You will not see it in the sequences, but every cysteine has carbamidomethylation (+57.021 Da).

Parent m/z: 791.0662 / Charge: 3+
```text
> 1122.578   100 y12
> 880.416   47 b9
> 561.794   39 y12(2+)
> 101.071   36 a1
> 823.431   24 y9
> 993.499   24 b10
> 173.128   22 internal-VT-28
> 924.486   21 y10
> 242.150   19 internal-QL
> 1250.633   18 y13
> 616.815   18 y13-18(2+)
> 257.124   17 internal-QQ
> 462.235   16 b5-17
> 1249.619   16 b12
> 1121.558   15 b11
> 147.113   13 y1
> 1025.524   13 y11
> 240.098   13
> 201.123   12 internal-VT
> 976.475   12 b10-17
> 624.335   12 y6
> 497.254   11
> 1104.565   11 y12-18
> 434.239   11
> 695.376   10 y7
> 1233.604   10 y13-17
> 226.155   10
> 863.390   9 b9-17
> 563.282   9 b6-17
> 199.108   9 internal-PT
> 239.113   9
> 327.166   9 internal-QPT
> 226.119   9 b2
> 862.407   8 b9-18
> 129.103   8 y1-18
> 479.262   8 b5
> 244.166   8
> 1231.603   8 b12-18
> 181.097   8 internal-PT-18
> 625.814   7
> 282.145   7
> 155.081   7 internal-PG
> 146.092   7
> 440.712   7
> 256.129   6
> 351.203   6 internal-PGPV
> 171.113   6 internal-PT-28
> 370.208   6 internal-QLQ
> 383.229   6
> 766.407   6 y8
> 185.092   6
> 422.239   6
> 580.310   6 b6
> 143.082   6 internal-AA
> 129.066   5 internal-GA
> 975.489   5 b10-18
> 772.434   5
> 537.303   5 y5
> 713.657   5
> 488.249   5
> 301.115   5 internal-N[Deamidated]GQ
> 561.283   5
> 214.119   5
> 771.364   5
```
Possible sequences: {"QPGPVTN[Deamidated]GQLQQPTTGAASGGYIK": "very likely", "QPGPVTNGQ[Deamidated]LQQPTTGAASGGYIK": "long shot"}
The site of the modification is ambiguous.
Modifications: deamidation on N7
Elemental formula: C102H163N29O36
Theoretical neutral mass: 2370.1816 Da
Matched intensity: 82%
Backbone bonds with an ion: 15 of 23

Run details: The sample is from Homo sapiens. Recorded for this sample: material: cells; strain: 143B.TK- and its rho0 derivative (mixed); method: SILAC labelling, Q Exactive; silac mix: rho0 cells versus parental 143B.TK- cells. Proteolysis: trypsin. Note that fragmentation was by HCD.